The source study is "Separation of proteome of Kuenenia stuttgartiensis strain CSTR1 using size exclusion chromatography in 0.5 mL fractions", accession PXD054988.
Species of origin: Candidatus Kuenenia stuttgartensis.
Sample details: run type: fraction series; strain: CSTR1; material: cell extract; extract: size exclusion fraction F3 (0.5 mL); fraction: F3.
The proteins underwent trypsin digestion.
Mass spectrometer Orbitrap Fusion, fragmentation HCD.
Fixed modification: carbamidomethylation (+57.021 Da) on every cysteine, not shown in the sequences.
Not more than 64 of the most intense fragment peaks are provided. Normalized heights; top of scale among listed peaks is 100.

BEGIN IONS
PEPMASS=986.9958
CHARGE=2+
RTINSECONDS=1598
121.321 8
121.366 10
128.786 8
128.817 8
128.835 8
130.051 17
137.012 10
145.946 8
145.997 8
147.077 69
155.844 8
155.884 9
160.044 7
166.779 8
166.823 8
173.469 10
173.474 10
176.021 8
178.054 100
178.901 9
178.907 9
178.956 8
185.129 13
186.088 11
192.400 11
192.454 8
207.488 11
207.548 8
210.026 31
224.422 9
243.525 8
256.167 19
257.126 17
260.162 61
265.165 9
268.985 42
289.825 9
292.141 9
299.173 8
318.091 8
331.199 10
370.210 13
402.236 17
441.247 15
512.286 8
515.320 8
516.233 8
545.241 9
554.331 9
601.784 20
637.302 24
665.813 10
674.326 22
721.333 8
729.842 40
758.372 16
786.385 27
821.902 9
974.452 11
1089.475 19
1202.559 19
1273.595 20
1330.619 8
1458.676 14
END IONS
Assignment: VSEAEKNSEDLAGQIAALQ, probability 99%
PTMs: none
Calculated monoisotopic mass: 1971.9749 Da
Matched intensity: 52%
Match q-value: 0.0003
From protein: Exonuclease SbcC (KsCSTR_07100, Q1PZM2)
Protein's organism: Kuenenia stuttgartiensis
Precursor neutral mass: 1971.977 Da
Peptide ends: one end was not made by the enzyme
Order taken from the database: V1-E5, K6-N7, S8-E9
Ions assigned:
130.051 y1-NH3
147.077 y1
185.129 internal LA
186.088 internal GQ
256.167 internal IAA
257.126 internal AGQ
260.162 y2
299.173 internal GQI
331.199 y3
370.210 internal LAGQ
402.236 y4
515.320 y5
516.233 b5
545.241 b10++
601.784 b11++
637.302 b12++
665.813 b13++
721.333 b14-NH3++
729.842 b14++
758.372 b7
786.385 b15++
821.902 b16++
974.452 b9
1089.475 b10
1202.559 b11
1273.595 b12
1330.619 b13
1458.676 b14